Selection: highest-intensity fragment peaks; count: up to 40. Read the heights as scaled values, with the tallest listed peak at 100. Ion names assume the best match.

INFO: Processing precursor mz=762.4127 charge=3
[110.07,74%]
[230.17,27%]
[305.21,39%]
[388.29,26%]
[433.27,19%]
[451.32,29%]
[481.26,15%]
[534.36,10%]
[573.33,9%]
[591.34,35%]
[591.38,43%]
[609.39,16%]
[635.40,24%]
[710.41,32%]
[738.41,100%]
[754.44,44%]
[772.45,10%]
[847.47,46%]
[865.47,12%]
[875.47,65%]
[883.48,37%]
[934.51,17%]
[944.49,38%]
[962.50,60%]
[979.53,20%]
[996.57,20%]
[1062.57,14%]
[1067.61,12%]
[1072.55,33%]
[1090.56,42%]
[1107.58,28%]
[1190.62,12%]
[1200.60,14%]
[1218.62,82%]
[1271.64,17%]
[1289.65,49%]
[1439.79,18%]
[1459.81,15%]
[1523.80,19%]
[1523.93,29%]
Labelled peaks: no assignments
Top candidate: not identified

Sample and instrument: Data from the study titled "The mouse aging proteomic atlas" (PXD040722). The sample is from Mus musculus. Sample conditions: strain: C57BL/6J; genotype: wild type; mixed in run: ages 6, 15, 24 and 30 months. The digestion used trypsin. The peptides were measured on Orbitrap Fusion Lumos.